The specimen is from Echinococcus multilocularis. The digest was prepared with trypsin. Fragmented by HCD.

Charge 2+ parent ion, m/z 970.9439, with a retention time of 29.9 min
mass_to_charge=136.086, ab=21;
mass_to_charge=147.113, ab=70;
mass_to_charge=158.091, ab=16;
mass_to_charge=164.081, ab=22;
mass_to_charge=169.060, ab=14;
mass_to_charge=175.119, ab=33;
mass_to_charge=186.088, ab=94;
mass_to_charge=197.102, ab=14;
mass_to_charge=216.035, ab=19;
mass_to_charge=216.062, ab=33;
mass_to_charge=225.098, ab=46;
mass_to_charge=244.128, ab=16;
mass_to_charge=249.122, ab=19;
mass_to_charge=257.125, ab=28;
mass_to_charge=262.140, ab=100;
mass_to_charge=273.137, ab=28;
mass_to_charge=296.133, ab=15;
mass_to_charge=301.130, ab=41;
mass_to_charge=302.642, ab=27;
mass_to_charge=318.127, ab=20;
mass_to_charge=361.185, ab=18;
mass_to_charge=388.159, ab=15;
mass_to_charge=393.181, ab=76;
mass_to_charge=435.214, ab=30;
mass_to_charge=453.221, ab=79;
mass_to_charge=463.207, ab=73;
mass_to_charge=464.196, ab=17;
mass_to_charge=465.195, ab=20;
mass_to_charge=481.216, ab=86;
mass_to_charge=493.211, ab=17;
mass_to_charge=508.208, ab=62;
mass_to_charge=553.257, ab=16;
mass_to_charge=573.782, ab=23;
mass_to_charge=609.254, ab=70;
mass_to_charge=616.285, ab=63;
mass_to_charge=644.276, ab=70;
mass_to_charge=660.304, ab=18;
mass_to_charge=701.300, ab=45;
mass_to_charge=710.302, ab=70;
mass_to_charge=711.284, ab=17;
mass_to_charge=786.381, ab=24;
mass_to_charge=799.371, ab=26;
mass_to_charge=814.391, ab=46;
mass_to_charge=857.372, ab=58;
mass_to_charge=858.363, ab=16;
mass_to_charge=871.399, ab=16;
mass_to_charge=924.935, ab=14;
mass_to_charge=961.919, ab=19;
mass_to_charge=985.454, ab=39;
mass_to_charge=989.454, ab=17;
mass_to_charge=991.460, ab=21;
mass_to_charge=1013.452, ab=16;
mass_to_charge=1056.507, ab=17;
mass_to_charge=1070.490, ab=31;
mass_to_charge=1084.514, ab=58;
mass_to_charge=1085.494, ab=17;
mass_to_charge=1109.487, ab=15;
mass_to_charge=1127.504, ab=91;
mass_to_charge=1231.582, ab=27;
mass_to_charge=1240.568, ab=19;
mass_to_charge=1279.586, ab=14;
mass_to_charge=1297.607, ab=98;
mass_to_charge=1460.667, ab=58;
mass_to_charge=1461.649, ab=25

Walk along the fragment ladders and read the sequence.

The 2+ precursor ion, m/z 970.9439, has neutral mass 1939.873 Da.

y ladder from the C-terminus, baseline water + proton = 19.018:
y1 147.113: +128.095 = K
y2 262.140: +115.027 = D
y3 393.181: +131.041 = M
y4 508.208: +115.027 = D
y5 609.254: +101.046 = T
y6 710.302: +101.048 = T
y7 857.372: +147.070 = F
y9 1013.452: +156.080 = maybe G + V; order not shown
y10 1070.490: +57.038 = G
y11 1127.504: +57.014 = G
y13 1297.607: +170.103 = maybe A + V, or G + L/I; order not shown
y14 1460.667: +163.060 = Y
How far from the last y ion to MH+? 480.21 = a stretch of undetermined residues

b series (read from the N-terminus; start 1.007, a proton):
b2 186.088: +185.081 = maybe A + N, or G + Q; order not shown
b3 257.125: +71.037 = A
b5 481.216: +224.091 = maybe H + S; order not shown
b6 644.276: +163.060 = Y
b7 701.300: +57.024 = G
b8 814.391: +113.091 = L/I
b9 871.399: +57.008 = G
b 985.454: +114.055 = a gap consistent with N, or G + G
b 1084.514: +99.060 = V
b 1231.582: +147.068 = F

From b 985.454, y 1013.452 and the neutral mass: 57.02 = G

Putting the steps together: <185.081>A<224.091>YGLGGGVFTTDMDK. This is not a full sequence. Mass does not tell L from I, so L stands for either.

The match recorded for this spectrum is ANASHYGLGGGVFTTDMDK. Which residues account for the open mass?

Gap 185.081 -> AN (185.080)
Gap 224.091 -> SH (224.091)
The peptide's calculated mass is 1939.873 Da.

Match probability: 99%
Fragment annotation: {"147.11": "y1", "262.14": "y2", "393.18": "y3", "508.21": "y4", "609.25": "y5", "710.30": "y6", "857.37": "y7", "1013.45": "y9", "1070.49": "y10", "1127.50": "y11", "1297.61": "y13", "1460.67": "y14", "799.37": "y15(2+)", "186.09": "b2", "257.13": "b3", "481.22": "b5", "644.28": "b6", "701.30": "b7", "814.39": "b8", "871.40": "b9", "985.45": "b11", "1084.51": "b12", "1231.58": "b13", "244.13": "y2-H2O", "1109.49": "y11-H2O", "1279.59": "y13-H2O", "169.06": "b2-NH3", "463.21": "b5-H2O", "464.20": "b5-NH3", "158.09": "a2", "453.22": "a5", "616.29": "a6", "197.10": "internal SH-CO", "225.10": "internal SH", "249.12": "internal FT", "273.14": "internal HY-CO", "301.13": "internal HY", "318.13": "internal TTD", "361.19": "internal GGVF", "388.16": "internal SHY", "465.20": "internal FTTD"}